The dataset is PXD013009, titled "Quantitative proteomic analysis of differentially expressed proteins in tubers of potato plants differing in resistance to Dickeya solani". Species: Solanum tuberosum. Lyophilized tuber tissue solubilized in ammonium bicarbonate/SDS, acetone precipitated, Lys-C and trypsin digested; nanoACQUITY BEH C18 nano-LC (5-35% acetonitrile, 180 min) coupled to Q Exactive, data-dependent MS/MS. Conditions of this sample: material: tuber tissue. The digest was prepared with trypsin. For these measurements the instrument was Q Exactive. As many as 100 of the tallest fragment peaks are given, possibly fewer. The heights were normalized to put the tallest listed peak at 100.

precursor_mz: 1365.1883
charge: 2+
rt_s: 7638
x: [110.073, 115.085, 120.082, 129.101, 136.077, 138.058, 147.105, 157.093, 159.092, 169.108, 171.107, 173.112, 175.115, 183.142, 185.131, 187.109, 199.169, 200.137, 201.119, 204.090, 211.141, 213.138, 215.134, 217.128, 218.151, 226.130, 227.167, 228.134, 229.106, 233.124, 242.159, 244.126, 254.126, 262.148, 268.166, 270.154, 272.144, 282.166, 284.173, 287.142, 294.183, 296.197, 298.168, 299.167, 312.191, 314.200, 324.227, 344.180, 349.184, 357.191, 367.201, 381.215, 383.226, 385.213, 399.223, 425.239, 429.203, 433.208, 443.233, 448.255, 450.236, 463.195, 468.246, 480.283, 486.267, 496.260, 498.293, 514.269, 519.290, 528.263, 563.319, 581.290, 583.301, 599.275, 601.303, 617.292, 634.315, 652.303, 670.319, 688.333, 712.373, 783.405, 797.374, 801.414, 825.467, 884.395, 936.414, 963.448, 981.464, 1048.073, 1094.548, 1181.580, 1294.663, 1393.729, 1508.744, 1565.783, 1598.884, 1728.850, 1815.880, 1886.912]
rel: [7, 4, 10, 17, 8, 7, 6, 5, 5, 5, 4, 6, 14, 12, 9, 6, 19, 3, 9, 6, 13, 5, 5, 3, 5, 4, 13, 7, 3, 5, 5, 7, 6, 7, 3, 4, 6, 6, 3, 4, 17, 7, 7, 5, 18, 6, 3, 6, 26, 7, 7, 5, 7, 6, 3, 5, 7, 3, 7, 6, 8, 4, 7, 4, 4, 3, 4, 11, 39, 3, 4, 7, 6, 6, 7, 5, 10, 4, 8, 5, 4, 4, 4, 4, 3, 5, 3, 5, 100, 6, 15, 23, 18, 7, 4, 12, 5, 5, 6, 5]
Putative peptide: LISSPLTMASYGDVLSLPSYDAVSSR
Chance of being right: 99%
Also possible: nothing close
Chemical formula: C120H193N29O41S
Monoisotopic mass: 2728.3629 Da
Explained intensity: 48%
Bonds covered: 17 of 25
Observed mass: 2728.362 Da
Explained peaks: 136.077 [immonium Y]; 187.109 [internal VS]; 262.148 [y2]; 294.183 [internal PLT-H2O]; 296.197 [b3-H2O]; 312.191 [internal PLT]; 349.184 [y3]; 383.226 [b4-H2O]; 399.223 [internal SPLT]; 443.233 [internal PLTM]; 448.255 [y4]; 480.283 [b5-H2O]; 498.293 [b5]; 514.269 [internal PLTMA]; 519.290 [y5]; 601.303 [internal PLTMAS]; 617.292 [y6-NH3]; 634.315 [y6]; 797.374 [y7]; 963.448 [y9-H2O]; 981.464 [y9]; 1094.548 [y10]; 1181.580 [y11]; 1294.663 [y12]; 1393.729 [y13]; 1508.744 [y14]; 1565.783 [y15]; 1728.850 [y16]; 1815.880 [y17]; 1886.912 [y18]